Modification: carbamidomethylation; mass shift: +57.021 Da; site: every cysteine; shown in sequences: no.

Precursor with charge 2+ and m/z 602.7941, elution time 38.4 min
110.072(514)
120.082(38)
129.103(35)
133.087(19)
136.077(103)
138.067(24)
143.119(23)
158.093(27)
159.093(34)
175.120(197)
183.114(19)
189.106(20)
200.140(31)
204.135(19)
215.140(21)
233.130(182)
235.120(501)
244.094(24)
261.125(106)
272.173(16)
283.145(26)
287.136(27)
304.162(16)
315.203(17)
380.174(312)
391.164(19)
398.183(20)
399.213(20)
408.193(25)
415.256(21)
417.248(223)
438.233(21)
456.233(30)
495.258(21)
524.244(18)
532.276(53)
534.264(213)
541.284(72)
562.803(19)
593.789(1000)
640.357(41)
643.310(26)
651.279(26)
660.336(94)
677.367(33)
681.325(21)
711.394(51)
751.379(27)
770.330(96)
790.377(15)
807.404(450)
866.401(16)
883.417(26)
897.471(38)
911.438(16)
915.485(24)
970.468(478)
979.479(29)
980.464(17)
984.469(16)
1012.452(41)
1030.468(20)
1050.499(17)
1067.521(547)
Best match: HPYFQDLER
Estimated confidence: 99%
Formula: C55H77N15O16 | Explained intensity: 86% | From protein: Cyclin-dependent kinase 6 (CDK6, Q00534) | Protein positions: 297-305 | Observed mass: 1203.574 Da
Annotation:
| m/z | ion |
|---|---|
| 110.07 | imm H |
| 120.08 | imm F |
| 136.08 | imm Y |
| 158.09 | y1-NH3+ |
| 175.12 | y1+ |
| 233.13 | internal PY-CO |
| 235.12 | b2+ |
| 244.09 | internal QD |
| 261.13 | internal PY |
| 287.14 | y2-NH3+ |
| 304.16 | y2+ |
| 380.17 | b3-H2O+ |
| 391.16 | internal FQD |
| 398.18 | b3+ |
| 408.19 | internal PYF |
| 417.25 | y3+ |
| 532.28 | y4+ |
| 534.26 | y8++ |
| 593.79 | p-H2O++ |
| 643.31 | y5-NH3+ |
| 651.28 | internal PYFQD |
| 660.34 | y5+ |
| 770.33 | b6-H2O+ |
| 790.38 | y6-NH3+ |
| 807.40 | y6+ |
| 883.42 | b7-H2O+ |
| 970.47 | y7+ |
| 1012.45 | b8-H2O+ |
| 1030.47 | b8+ |
| 1050.50 | y8-NH3+ |
| 1067.52 | y8+ |

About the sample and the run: Taxonomy: Homo sapiens. Fragmentation type: HCD.